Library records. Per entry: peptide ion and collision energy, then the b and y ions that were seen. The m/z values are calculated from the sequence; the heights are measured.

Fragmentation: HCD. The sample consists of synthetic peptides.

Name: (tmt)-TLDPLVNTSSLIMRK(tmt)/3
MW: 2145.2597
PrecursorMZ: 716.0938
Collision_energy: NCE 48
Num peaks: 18
266.692 10 y2^2
331.218 410 b1
376.276 340 y1
444.302 190 b2
445.296 40 y5^2
559.329 999 b3
639.874 10 y9^2
656.382 150 b4
663.417 30 y3
769.466 180 b5
776.501 10 y4
794.476 20 y12^2
868.534 50 b6
889.585 10 y5
976.617 10 y6
1063.650 20 y7
1164.697 20 y8
1377.809 20 y10

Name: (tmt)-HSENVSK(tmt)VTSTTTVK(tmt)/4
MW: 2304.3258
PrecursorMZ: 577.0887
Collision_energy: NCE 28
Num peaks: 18
349.177 40 b4^2
376.276 100 y1
398.711 30 b5^2
414.240 40 b7^3
447.263 30 b8^3
475.344 60 y2
480.945 30 b9^3
576.392 60 y3
577.321 999 b12^3
620.856 20 b7^2
670.390 30 b8^2
677.440 20 y4
697.347 10 b4
720.914 20 b9^2
755.466 30 y10^2
764.430 10 b10^2
796.415 20 b5
865.519 10 y6

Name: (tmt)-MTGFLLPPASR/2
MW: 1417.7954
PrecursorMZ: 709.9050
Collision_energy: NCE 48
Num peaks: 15
175.119 629 y1
262.151 100 y2
361.211 480 b1
430.241 200 y4
462.258 210 b2
519.280 659 b3
527.294 629 y5
640.378 90 y6
666.348 999 b4
753.462 30 y7
779.432 400 b5
892.516 70 b6
900.530 20 y8
957.552 40 y9
1058.599 40 y10

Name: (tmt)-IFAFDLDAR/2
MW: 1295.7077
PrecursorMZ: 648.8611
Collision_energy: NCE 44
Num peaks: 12
175.119 210 y1
246.156 999 y2
343.254 210 b1
361.183 20 y3
474.267 110 y4
490.323 130 b2
561.360 130 b3
708.428 30 b4
807.400 20 y7
823.455 150 b5
954.468 40 y8
1051.566 30 b7

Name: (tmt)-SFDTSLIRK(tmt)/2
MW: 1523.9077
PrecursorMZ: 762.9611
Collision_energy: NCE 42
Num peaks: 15
317.202 470 b1
376.276 999 y1
464.271 110 b2
473.816 190 y6^2
532.377 80 y2
579.298 739 b3
680.345 140 b4
767.377 420 b5
845.577 80 y5
880.461 270 b6
946.625 529 y6
993.545 150 b7
1061.652 80 y7
1149.646 90 b8
1208.720 110 y8

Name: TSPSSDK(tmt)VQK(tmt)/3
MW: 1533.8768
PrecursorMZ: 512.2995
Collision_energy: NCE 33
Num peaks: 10
189.087 147 b2
376.276 191 y1
480.834 176 y4^2
504.334 294 y2
538.347 132 y5^2
581.863 426 y6^2
603.403 118 y3
625.379 617 y7^2
673.906 999 y8^2
717.422 29 y9^2

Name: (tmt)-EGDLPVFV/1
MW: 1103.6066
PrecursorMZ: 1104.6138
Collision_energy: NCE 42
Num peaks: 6
265.155 30 y2
359.213 110 b1
416.234 80 b2
531.261 999 b3
644.345 70 b4
741.398 40 b5

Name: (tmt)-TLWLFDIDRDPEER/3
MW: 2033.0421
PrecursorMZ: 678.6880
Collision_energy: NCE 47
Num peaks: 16
175.119 749 y1
265.632 20 y4^2
304.162 759 y2
331.218 519 b1
401.196 80 y6^2
433.204 30 y3
444.302 629 b2
515.252 50 y8^2
530.257 999 y4
630.381 330 b3
645.284 50 y5
646.299 10 y10^2
743.465 110 b4
752.904 20 b10^2
890.534 20 b5
1005.561 40 b6

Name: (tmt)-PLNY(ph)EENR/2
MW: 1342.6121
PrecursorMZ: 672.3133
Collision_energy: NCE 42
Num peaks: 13
175.119 999 y1
289.162 779 y2
327.223 50 b1
418.204 230 y3
440.307 410 b2
547.247 60 y4
554.350 679 b3
790.277 90 y5
797.380 210 b4
904.320 100 y6
926.422 190 b5
1017.404 50 y7
1055.465 100 b6

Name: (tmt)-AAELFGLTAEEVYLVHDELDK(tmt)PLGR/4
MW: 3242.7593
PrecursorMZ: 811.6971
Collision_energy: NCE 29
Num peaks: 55
175.119 20 y1
232.140 10 y2
301.207 20 b1
372.244 20 b2
400.271 230 y5^2
442.277 110 y4
457.785 20 y6^2
470.263 60 y10^3
501.287 140 b3
503.286 40 y11^3
514.327 40 y7^2
540.981 40 y12^3
578.848 100 y8^2
595.335 100 y13^3
614.371 450 b4
628.358 70 y14^3
636.361 110 y9^2
671.372 40 y15^3
704.891 500 y10^2
714.386 60 y16^3
738.065 80 y17^3
754.425 500 y11^2
761.440 380 b5
771.748 120 y18^3
799.535 370 y5
809.442 20 y19^3
810.967 420 y12^2
818.461 999 b6
828.450 20 y20^3
877.472 10 y21^3
892.499 879 y13^2
914.562 20 y6
931.545 450 b7
934.837 30 b21^3
942.033 450 y14^2
987.033 10 b16^2
1006.554 420 y15^2
1027.646 30 y7
1032.593 200 b8
1044.546 20 b17^2
1071.076 490 y16^2
1103.630 70 b9
1106.594 430 y17^2
1156.689 80 y8
1157.118 340 y18^2
1223.123 30 b20^2
1232.672 70 b10
1242.171 70 y20^2
1271.716 70 y9
1361.715 110 b11
1408.775 100 y10
1460.783 50 b12
1507.843 30 y11
1620.927 20 y12
1623.847 10 b13

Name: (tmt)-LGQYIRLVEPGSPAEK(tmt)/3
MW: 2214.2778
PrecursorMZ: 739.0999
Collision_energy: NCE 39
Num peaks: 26
253.163 55 y2^2
337.208 166 y4^2
343.254 222 b1
376.276 999 y1
400.276 55 b2
457.761 111 y7^2
480.795 278 b6^2
505.318 222 y2
528.334 166 b3
537.337 55 b7^2
576.355 111 y3
586.871 111 b8^2
651.393 555 b9^2
673.408 500 y4
691.398 278 b4
728.430 111 b11^2
760.440 111 y5
762.951 55 y12^2
771.946 111 b12^2
804.482 55 b5
817.462 111 y6
914.514 500 y7
920.512 166 b15^2
937.023 222 y15^2
1043.557 55 y8
1301.778 55 b9

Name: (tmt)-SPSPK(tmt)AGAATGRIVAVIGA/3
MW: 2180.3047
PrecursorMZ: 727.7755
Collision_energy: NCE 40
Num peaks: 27
147.076 170 y2
260.160 150 y3
317.202 999 b1
414.255 60 b2
478.302 220 b5^2
478.798 70 y10^2
501.287 300 b3
513.821 130 b6^2
514.317 160 y11^2
542.332 200 b7^2
577.850 200 b8^2
578.346 160 y13^2
613.369 290 b9^2
613.864 170 y14^2
663.893 100 b10^2
692.403 130 b11^2
841.020 400 y16^2
855.541 140 y9
876.530 120 b14^2
884.536 170 y17^2
912.049 260 b15^2
933.062 509 y18^2
956.589 70 y10
961.583 160 b16^2
1027.626 160 y11
1155.684 290 y13
1226.722 240 y14

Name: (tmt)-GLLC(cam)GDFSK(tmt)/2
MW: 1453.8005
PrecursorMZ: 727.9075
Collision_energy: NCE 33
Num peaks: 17
287.192 330 b1
376.276 330 y1
400.276 689 b2
463.308 270 y2
513.360 539 b3
528.273 10 y7^2
610.376 999 y3
673.390 280 b4
725.403 100 y4
730.412 80 b5
782.425 320 y5
845.439 749 b6
942.455 400 y6
992.507 80 b7
1055.539 220 y7
1079.539 70 b8
1168.623 60 y8

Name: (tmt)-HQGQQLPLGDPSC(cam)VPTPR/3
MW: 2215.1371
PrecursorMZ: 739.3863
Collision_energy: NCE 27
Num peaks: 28
272.172 20 y2
285.174 10 y5^2
340.688 100 b4^2
367.229 40 b1
404.717 999 b5^2
457.232 80 y8^2
461.259 430 b6^2
470.272 110 y4
495.288 20 b2
509.785 50 b7^2
552.309 20 b3
566.327 30 b8^2
569.341 20 y5
594.838 10 b9^2
648.324 120 y12^2
652.351 50 b10^2
680.368 50 b4
704.866 10 y13^2
729.371 10 y6
808.426 70 b5
816.403 20 y7
913.456 170 y8
921.510 130 b6
1028.483 20 y9
1085.504 50 y10
1198.589 10 y11
1295.641 100 y12
1303.696 10 b10